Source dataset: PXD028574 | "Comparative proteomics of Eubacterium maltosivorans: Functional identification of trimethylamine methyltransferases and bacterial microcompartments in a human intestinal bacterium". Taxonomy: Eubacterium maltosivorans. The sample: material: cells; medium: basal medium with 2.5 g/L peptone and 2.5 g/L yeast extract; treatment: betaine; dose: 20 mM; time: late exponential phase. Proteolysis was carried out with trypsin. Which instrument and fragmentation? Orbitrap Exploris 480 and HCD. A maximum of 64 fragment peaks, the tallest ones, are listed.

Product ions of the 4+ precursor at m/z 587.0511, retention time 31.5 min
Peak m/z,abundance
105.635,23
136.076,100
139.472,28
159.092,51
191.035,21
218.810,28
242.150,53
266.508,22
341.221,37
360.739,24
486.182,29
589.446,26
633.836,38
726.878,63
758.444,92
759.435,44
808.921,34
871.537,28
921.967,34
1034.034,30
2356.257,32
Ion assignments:
- 758.444: y7
- 871.537: y8 +L
- 633.836: y11++ +EEH
- 726.878: y12++ +W
- 242.150: b2 +LQ
- 341.221: b3 +V
- 136.076: imm. Y
- 159.092: imm. W
Ranked matches:
1) LQVYPEYWEEHLPEGSKLK (90%)
Modified residues: none | Elemental formula: C110H161N25O32 | Matched intensity: 55% | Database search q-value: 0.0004 | Protein match: Glycerol-3-phosphate dehydrogenase (CPZ25_007525, A0A4P9C951) | Protein's organism: Eubacterium maltosivorans | Stretches of unproven order: L1-Q2, Y4-Y7, E9-H11, P13-K19